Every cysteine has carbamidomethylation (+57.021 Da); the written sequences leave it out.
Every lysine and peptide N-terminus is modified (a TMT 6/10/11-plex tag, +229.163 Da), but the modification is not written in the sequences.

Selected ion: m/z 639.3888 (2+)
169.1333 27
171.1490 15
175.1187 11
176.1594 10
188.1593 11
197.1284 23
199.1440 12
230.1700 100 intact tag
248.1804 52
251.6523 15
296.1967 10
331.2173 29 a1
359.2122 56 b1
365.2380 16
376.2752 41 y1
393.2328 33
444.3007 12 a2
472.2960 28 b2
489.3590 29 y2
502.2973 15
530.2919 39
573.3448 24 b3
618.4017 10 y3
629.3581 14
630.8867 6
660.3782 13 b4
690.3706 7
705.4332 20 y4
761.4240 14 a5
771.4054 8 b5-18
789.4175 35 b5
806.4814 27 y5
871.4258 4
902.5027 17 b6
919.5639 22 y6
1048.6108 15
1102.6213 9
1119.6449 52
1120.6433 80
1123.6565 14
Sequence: ELTSELK
Confidence: 99%
Lower-ranked matches: n/a
Modified residues: only the fixed ones
Formula: C51[13C]8H102N10[15N]2O18
Mass error: -1.1 ppm
Bonds covered: 6 of 6
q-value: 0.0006
Protein: Neutrophil gelatinase-associated lipocalin (LCN2, P80188)
Protein's organism: Homo sapiens

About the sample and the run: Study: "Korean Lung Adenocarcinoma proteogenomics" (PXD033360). Organism of origin: Homo sapiens. Recorded for this sample: material: lung tissue; clinical group: never-smoker lung adenocarcinoma without EGFR or ALK alteration; extract: tryptic peptides, high-pH reversed-phase fraction, global proteome; fraction: 14. Proteolysis was carried out with trypsin. Fragmentation: HCD; instrument: Q Exactive.